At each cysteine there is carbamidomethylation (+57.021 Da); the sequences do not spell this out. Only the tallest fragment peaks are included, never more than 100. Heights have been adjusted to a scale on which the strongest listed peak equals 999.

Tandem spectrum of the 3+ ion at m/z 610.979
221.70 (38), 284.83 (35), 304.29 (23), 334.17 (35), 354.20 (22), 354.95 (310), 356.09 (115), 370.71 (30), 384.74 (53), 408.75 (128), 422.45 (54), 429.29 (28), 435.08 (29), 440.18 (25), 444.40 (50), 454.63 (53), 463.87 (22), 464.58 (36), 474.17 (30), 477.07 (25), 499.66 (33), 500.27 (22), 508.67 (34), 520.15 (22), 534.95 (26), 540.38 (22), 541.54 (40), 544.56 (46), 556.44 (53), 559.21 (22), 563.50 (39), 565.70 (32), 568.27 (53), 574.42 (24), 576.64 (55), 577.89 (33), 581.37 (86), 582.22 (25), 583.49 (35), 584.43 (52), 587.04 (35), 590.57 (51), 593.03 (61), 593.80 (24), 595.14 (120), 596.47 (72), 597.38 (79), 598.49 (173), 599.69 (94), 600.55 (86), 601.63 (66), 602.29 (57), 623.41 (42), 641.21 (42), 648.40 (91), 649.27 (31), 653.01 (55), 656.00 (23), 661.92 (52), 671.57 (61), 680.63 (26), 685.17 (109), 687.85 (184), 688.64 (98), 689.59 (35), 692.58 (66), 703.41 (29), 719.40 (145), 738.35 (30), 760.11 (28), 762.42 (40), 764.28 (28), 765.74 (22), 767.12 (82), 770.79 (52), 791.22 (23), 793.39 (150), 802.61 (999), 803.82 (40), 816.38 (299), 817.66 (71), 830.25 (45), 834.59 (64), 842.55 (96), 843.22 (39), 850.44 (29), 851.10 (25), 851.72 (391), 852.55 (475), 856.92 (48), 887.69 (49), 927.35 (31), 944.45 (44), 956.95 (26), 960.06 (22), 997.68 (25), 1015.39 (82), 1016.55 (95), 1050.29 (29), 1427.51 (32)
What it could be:
1. KVAGTPSSSEAPASEREK | 0.99
Modifications: none
Formula: C75H127N23O30
From protein: Glycoside hydrolase family 2 sugar binding (Amuc_0539, B2UP07)
Position in protein: 867-884
Taxon: Akkermansia muciniphila
Measured neutral mass: 1829.915 Da
Order taken from the database: P6-S9, S14-K18
Fragment matches: y5 at 648.40, y5 13C at 649.27, y13^2 at 687.85, y6 at 719.40, y14^2 at 738.35, y15^2 at 767.12, y16-H2O^2 at 793.39, y16^2 at 802.61, y7 at 816.38, y17^2 at 851.72, b10 at 944.45, b11 at 1015.39, y9 at 1016.55

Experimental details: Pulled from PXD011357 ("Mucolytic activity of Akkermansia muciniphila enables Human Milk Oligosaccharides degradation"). Organism of origin: Akkermansia muciniphila ATCC BAA-835. The sample: strain: Muc T (ATCC BAA-835); material: cells; genotype: wild type; medium: basal medium with 0.5% purified mucin; time: 15 h. Digestion: trypsin. The fragmentation method was CID, and the measurements were made on LTQ Orbitrap. Fragment tolerance: 0.5 m/z.